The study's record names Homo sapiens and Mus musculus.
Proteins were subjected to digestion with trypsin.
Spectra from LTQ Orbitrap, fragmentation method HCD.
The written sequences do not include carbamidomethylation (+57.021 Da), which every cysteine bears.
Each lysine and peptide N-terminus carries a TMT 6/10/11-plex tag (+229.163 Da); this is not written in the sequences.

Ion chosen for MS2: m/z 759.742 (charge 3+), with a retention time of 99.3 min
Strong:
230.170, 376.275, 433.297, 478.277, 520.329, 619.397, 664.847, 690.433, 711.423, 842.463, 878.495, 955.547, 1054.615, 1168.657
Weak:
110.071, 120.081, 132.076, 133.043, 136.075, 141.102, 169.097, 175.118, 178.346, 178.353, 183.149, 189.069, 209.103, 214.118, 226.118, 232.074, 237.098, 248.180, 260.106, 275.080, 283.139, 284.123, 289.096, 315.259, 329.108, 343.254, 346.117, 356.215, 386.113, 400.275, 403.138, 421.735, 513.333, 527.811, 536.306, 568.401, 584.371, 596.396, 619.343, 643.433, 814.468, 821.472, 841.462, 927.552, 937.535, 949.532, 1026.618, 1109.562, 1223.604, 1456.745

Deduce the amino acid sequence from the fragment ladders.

The precursor ion (m/z 759.742, charge 3+) has a neutral mass of 2276.204 Da.

y series (read from the C-terminus; start 19.018, water plus a proton):
y1 376.275: +357.257 = K(+229.16)
y2 433.297: +57.022 = G
y3 520.329: +87.032 = S
y4 619.397: +99.068 = V
y5 690.433: +71.036 = A
y6 821.472: +131.039 = M
y7 878.495: +57.023 = G
y8 949.532: +71.037 = A
y9 1109.562: +160.030 = C(+57.02)
y10 1223.604: +114.042 = N
Remainder from the last y ion to MH+: 1053.61 = residues left unassigned

Here is the b series, read from the N-terminus and starting from a proton (1.007):
b1 343.254: +342.247 = L/I with the terminal +229.16
b2 400.275: +57.021 = G
b4 596.396: +196.121 = a gap that could be P + V
b5 711.423: +115.027 = D
b6 842.463: +131.040 = M
b7 955.547: +113.084 = L/I
b8 1054.615: +99.068 = V
b9 1168.657: +114.042 = N
b? 1456.745: +288.088 = a gap that could be C(+57.02) + Q

Combined: LG(196.121 Da)DMLVNCAGMAVSGK. These steps give only the mass of each gap. Read L as L or I.

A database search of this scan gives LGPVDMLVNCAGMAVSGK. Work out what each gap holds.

- PV: calculated 196.121, observed 196.121
Whole peptide: calculated 2276.210 Da, measured 2276.204.

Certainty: 99%
Peak labels: 133.043 = Imm-C(cam) | 189.069 = int(GM) | 214.118 = int(VN) | 230.170 = tag ion | 232.074 = int(CA) | 260.106 = int(AGM) | 275.080 = int(NC) | 289.096 = int(CAG) | 315.259 = a1+ | 343.254 = b1+ | 346.117 = int(NCA) | 376.275 = y1+ | 400.275 = b2+ | 403.138 = int(NCAG) | 433.297 = y2+ | 520.329 = y3+ | 568.401 = a4+ | 596.396 = b4+ | 619.397 = y4+ | 690.433 = y5+ | 711.423 = b5+ | 814.468 = a6+ | 821.472 = y6+ | 842.463 = b6+ | 878.495 = y7+ | 927.552 = a7+ | 937.535 = b7-H2O+ | 949.532 = y8+ | 955.547 = b7+ | 1026.618 = a8+ | 1054.615 = b8+ | 1109.562 = y9+ | 1168.657 = b9+ | 1223.604 = y10+ | 1456.745 = b12+